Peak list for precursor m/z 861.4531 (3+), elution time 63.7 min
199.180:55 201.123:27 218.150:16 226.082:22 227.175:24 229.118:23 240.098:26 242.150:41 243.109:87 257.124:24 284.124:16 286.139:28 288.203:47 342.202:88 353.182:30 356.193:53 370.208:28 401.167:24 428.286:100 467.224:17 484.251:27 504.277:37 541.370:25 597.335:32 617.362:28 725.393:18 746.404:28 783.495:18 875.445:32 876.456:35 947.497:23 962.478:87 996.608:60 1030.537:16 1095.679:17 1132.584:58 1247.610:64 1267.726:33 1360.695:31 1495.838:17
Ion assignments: 288.203 y(2); 504.277 y(4); 617.362 y(5); 746.404 y(6); 875.445 y(7); 962.478 y(8); 1132.584 y(10); 1247.610 y(11); 1360.695 y(12); 243.109 b(2); 356.193 b(3); 484.251 b(4); 597.335 b(5); 725.393 b(6); 226.082 b(2)-NH3; 467.224 b(4)-NH3; 201.123 internal LS; 229.118 internal LD; 242.150 internal QI; 257.124 internal QQ; 286.139 internal LDG; 370.208 internal QIQ
Peptide: NQIQLQLQQQLDGLSEELSEIR [high]
Elemental formula: C109H184N32O40
Precursor mass error: +1.0 ppm
Explained intensity: 57%
Cleavages seen: 14 of 21
Protein match: Cell division coordinator CpoB (cpoB, B6EGK5)
Residues: 58-79
Order not fixed by the main ion series: N1-Q2, L7-Q10, G13-L14, S19-E20, I21-R22

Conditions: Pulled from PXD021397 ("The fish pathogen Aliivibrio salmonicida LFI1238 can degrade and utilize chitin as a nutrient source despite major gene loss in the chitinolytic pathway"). Origin (species): Aliivibrio salmonicida LFI1238. Cleaved with trypsin. Fragmentation: HCD; instrument: Q Exactive.